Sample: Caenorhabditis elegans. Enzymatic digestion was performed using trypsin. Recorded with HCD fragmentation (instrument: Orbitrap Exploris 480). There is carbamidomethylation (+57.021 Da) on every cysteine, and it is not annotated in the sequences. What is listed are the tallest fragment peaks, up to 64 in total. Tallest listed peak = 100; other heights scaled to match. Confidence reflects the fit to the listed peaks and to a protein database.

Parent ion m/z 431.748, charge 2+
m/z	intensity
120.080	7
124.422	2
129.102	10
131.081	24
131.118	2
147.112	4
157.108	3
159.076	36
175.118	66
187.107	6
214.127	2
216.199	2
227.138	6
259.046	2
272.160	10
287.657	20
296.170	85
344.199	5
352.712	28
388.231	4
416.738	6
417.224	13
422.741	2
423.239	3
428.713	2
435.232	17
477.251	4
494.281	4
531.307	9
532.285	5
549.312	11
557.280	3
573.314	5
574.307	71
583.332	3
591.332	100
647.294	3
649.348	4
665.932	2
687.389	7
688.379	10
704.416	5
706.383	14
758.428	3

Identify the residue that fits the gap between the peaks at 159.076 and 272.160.
Spacing 113.084 -> leucine or isoleucine (L/I), residue mass 113.084.

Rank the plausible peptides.
SAIPYRR
Estimated confidence: 99%

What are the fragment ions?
{"y4": 591.33, "y4 2+": 296.17, "y4-NH3": 574.31, "y1": 175.12, "b2": 159.08, "y5 2+": 352.71, "a2": 131.08, "y4-NH3 2+": 287.66, "internal PYR": 417.22, "b6": 688.38, "b3": 272.16, "y5-NH3": 687.39, "y5-NH3 2+": 344.20, "y5": 704.42, "y6 2+": 388.23, "y3": 494.28, "y3-NH3": 477.25, "y6-NH3": 758.43, "y1-H2O": 157.11, "precursor-H2O 2+": 422.74}

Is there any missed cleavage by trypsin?
1 missed: after R6.

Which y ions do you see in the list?
y1, y3, y4, y5 and y6.

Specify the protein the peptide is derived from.
Small ribosomal subunit protein uS15 (rps-13, P51404), residues 14 to 20.